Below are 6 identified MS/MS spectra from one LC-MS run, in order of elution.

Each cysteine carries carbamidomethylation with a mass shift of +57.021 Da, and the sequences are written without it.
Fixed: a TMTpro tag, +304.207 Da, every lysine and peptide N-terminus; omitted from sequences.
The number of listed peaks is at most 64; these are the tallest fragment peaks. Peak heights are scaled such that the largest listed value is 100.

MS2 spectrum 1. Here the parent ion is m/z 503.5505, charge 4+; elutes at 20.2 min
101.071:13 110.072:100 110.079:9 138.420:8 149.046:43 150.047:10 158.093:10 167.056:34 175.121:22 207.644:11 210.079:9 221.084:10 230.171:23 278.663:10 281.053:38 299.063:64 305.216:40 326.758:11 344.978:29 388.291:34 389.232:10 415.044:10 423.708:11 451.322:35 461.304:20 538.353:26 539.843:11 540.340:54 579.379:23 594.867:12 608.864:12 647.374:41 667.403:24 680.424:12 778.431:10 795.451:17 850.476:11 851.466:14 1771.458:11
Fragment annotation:
ion	m/z
y1	451.322
y2	538.353
y3	667.403
y4	795.451
b2	461.304
b4	647.374
b5++	540.340
b6++	608.864
y4-NH3	778.431
y4-H2O++	389.232
imm Q	101.071
imm H	110.072
intact tag	305.216
Potential peptides:
  GVADKHQESK (near certain, 99%)
Modifications: only the fixed ones
Calculated monoisotopic mass: 2010.1680 Da
Error: +2.4 ppm
Matched intensity: 45%
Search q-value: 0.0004
Stretches of unproven order: G1-V2, A3-D4

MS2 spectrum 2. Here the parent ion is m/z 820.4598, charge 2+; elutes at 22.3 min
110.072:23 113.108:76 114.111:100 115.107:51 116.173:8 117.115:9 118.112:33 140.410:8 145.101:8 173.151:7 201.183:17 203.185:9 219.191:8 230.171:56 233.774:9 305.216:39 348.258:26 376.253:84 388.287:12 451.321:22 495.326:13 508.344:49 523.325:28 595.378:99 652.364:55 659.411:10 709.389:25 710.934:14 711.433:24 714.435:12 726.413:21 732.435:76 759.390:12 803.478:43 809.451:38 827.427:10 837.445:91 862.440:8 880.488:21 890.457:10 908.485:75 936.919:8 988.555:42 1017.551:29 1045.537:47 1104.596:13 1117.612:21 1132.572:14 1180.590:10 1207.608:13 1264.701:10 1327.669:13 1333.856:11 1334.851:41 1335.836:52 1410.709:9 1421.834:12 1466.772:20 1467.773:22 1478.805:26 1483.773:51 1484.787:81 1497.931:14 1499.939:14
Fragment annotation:
ion	m/z
y1	451.321
y2	508.344
y3	595.378
y4	732.435
y5	803.478
y7	988.555
y8	1117.612
b1	376.253
b2	523.325
b3	652.364
b4	709.389
b5	837.445
b6	908.485
b7	1045.537
b8	1132.572
y4-H2O	714.435
a1	348.258
a2	495.326
a5	809.451
a6	880.488
a7	1017.551
imm H	110.072
intact tag	305.216
Potential peptides:
  AFEGQAHSGK (near certain, 99%)
Modifications: only the fixed ones
Calculated monoisotopic mass: 1638.8975 Da
Error: +4.6 ppm
Matched intensity: 51%
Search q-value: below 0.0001
Stretches of unproven order: none

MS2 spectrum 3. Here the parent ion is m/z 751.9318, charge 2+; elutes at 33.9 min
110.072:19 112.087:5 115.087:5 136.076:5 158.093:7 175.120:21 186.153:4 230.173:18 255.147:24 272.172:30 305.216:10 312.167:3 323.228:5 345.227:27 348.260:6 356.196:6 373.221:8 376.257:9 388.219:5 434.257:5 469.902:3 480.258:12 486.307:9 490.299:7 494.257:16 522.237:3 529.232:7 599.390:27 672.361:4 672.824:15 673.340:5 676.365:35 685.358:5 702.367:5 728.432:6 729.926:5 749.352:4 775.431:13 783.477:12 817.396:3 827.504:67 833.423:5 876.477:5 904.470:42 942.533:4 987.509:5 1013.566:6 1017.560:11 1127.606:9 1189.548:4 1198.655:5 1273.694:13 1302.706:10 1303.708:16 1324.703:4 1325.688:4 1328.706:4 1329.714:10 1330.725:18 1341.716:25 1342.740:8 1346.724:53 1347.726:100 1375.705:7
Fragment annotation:
ion	m/z
y1	175.120
y2	272.172
y3	373.221
y4	486.307
y5	599.390
y6	728.432
y7	827.504
y8	942.533
y9	1013.566
y10	1127.606
b1	376.257
b2	490.299
b4	676.365
b5	775.431
b6	904.470
b7	1017.560
y1-NH3	158.093
y2-NH3	255.147
y3-NH3	356.196
a1	348.260
a6	876.477
imm R-NH3	112.087
intact tag	305.216
Potential peptides:
  ANADVEIITPR (near certain, 99%)
Modifications: only the fixed ones
Calculated monoisotopic mass: 1501.8425 Da
Error: +4.4 ppm
Matched intensity: 43%
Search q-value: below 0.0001
Stretches of unproven order: none

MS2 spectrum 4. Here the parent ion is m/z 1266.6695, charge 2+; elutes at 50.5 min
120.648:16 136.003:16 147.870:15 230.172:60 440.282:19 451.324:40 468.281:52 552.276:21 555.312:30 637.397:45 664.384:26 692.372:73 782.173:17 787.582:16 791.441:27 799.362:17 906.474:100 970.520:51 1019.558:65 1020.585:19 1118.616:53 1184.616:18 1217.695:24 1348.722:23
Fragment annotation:
ion	m/z
y1	451.324
y3	637.397
y6	970.520
y8	1184.616
b1	468.281
b2	555.312
b3	692.372
b4	791.441
b5	906.474
b6	1019.558
b7	1118.616
b8	1217.695
b9	1348.722
a1	440.282
a3	664.384
Potential peptides:
  YSHVDLVVMVDGFEGEK (near certain, 99%)
Modifications: only the fixed ones
Calculated monoisotopic mass: 2531.3227 Da
Error: +0.7 ppm
Matched intensity: 77%
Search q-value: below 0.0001
Stretches of unproven order: V10-D11, G12-E14, G15-E16

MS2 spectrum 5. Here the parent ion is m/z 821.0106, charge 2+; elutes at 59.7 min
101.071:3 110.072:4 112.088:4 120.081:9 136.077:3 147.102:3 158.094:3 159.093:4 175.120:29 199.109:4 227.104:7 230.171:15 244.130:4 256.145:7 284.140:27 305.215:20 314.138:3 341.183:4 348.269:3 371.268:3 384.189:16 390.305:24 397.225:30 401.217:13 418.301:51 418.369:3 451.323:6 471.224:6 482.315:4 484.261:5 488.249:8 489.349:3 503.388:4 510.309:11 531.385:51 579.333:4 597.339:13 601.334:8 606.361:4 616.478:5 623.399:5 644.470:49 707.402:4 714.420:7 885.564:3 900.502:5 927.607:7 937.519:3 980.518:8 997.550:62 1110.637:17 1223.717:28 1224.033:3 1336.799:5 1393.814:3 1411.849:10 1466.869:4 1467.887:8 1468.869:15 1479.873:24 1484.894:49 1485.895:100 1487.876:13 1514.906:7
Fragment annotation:
ion	m/z
y1	175.120
y3	401.217
y4	488.249
y5	601.334
y6	714.420
y7	900.502
y8	997.550
y9	1110.637
y10	1223.717
b1	418.301
b2	531.385
b3	644.470
b5	927.607
y1-NH3	158.094
y3-NH3	384.189
y4-NH3	471.224
y8-NH3	980.518
a1	390.305
a2	503.388
a3	616.478
PE-CO internal	199.109
PE internal	227.104
PW-CO internal	256.145
PW internal	284.140
SPE internal	314.138
IPW internal	397.225
LIPW internal	510.309
PWLLS internal	597.339
imm R-NH3	112.088
imm W	159.093
intact tag	305.215
Potential peptides:
  ILIPWLLSPER (near certain, 99%)
Modifications: only the fixed ones
Calculated monoisotopic mass: 1639.9986 Da
Error: +4.9 ppm
Matched intensity: 61%
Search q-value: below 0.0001
Stretches of unproven order: P9-E10

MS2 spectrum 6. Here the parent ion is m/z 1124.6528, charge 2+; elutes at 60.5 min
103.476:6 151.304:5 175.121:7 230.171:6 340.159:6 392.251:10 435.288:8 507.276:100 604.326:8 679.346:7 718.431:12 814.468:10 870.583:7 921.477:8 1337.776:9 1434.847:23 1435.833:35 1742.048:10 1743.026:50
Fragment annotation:
ion	m/z
y1	175.121
y12	1337.776
y13	1434.847
y16	1742.048
b1	392.251
b2	507.276
b3	604.326
b5	814.468
Potential peptides:
  SDPPLPPGGQELLELLLR (very likely, 90%)
Modifications: only the fixed ones
Calculated monoisotopic mass: 2247.2799 Da
Error: +4.9 ppm
Matched intensity: 54%
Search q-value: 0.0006
Stretches of unproven order: P4-L5, P7-L17

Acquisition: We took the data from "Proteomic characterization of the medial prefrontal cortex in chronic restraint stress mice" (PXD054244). Taxon: Mus musculus. Sample conditions: material: medial prefrontal cortex. The digesting enzyme was trypsin. The instrument used was Orbitrap Fusion Lumos.